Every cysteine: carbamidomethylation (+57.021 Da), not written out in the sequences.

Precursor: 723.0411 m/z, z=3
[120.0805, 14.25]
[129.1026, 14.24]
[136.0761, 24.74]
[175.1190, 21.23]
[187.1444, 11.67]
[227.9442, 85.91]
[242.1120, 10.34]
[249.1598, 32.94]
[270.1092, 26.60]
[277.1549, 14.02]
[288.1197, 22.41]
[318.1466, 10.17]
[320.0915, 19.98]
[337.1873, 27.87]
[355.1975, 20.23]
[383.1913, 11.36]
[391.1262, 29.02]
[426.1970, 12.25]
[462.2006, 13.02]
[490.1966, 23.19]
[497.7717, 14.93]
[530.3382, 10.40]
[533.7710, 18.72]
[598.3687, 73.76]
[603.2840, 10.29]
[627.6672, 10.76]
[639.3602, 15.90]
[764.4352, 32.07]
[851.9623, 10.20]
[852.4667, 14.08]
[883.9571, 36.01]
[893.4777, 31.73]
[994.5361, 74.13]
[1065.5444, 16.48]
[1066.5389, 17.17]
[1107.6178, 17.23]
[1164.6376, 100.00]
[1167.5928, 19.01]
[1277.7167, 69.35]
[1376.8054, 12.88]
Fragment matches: y1 +R 175.1190, y4 +QVK 530.3382, y6 +SF 764.4352, y7 +E 893.4777, y8 +T 994.5361, y8^2+ 497.7717, y9 +I 1107.6178, y10 +G 1164.6376, y11 +L 1277.7167, y11^2+ 639.3602, y12 +V 1376.8054, y16^2+ 883.9571, b3 +EGT 288.1197, y16-CH4SO^2+ 851.9623, b3-H2O 270.1092, b4-H2O 383.1913, M[+15.9949]AV internal 318.1466, GDM[+15.9949] internal 320.0915, GDM[+15.9949]A internal 391.1262, imm. F 120.0805, y16-CH4SO^2+ iso1 852.4667
Candidate: EGTIGDM[+15.9949]AVLGITESFQVKR - 99%
Molecular formula: C93H155N25O32S
Precursor mass error: +1.1 ppm
Share of listed intensity explained: 57%
Cleavages seen: 11 of 19
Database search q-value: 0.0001
Neutral mass: 2166.101 Da

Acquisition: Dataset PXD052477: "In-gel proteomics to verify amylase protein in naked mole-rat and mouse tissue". The study covers Mus musculus and Heterocephalus glaber. The peptides result from digestion with trypsin. Peptides were fragmented with HCD and the spectra were recorded on Orbitrap Exploris 480.